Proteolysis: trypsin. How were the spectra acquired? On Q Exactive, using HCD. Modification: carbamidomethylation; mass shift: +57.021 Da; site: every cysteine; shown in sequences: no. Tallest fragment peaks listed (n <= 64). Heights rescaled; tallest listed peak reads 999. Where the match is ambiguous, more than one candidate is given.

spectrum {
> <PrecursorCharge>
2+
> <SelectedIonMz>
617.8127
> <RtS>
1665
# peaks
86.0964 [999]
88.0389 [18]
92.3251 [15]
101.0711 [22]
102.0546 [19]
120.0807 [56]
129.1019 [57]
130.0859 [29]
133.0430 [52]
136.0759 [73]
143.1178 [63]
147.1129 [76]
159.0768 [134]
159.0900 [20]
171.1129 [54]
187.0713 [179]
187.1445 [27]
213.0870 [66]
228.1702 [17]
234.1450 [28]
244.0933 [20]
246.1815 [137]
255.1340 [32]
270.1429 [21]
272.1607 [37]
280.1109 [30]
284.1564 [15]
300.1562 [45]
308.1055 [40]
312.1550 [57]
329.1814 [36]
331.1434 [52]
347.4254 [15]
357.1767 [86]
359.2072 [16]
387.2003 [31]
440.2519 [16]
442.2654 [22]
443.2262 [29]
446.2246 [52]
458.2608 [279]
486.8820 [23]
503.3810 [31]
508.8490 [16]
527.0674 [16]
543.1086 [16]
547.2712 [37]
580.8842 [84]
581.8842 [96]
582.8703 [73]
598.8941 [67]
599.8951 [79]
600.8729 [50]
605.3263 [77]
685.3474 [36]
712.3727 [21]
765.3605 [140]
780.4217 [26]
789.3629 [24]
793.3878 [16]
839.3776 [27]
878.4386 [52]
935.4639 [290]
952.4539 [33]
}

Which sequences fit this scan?
DAIGLCFPDVK (confidence 99%)

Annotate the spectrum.
immonium L/I: 86.0964
y8: 935.4639
y4: 458.2608
b2: 187.0713
y6: 765.3605
y2: 246.1815
a2: 159.0768
b4: 357.1767
y5: 605.3263
y1: 147.1129
internal-PD: 213.0870
internal-IG-CO: 143.1178
internal-PDV: 312.1550
y1-H2O: 129.1019
immonium F: 120.0807
internal-IG: 171.1129
internal-GLC: 331.1434
y7: 878.4386
immonium C(cam): 133.0430
b3: 300.1562
internal-CF: 308.1055
a3: 272.1607
a4: 329.1814
internal-CF-CO: 280.1109
y1-NH3: 130.0859
a1: 88.0389
y2-H2O: 228.1702
y4-H2O: 440.2519

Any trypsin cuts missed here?
None.

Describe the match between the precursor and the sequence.
The m/z calculates to 617.8105, so the error is +3.6 ppm.